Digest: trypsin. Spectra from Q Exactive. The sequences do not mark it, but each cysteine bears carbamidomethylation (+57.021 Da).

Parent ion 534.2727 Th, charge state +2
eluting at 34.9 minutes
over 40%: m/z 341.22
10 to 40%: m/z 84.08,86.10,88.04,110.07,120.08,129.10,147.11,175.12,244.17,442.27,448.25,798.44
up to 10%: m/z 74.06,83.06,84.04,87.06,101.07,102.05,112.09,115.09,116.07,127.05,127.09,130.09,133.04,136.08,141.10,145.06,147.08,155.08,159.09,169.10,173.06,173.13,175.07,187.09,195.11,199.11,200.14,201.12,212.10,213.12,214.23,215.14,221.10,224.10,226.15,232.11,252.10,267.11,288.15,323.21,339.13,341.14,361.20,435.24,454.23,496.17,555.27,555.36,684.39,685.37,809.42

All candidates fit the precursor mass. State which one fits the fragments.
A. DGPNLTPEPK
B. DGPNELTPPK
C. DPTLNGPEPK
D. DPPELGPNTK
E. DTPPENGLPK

DGPNELTPPK, choice B.

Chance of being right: 0.99
Fragment annotation: y1 = 147.11 | y2 = 244.17 | y3 = 341.22 | y4 = 442.27 | y6 = 684.39 | y7 = 798.44 | y8++ = 448.25 | b2 = 173.06 | y1-H2O = 129.10 | y1-NH3 = 130.09 | y2-H2O = 226.15 | y3-H2O = 323.21 | b3-H2O = 252.10 | b5-NH3 = 496.17 | a1 = 88.04 | a2 = 145.06 | internal GP-CO = 127.09 | internal GP = 155.08 | internal PP = 195.11 | internal TP = 199.11 | internal PN = 212.10 | internal LT = 215.14 | internal PNE = 341.14 | internal PNEL = 454.23 | immonium T = 74.06 | immonium E-H2O = 84.04 | immonium K-NH3 = 84.08 | immonium L/I = 86.10 | immonium N = 87.06 | immonium E = 102.05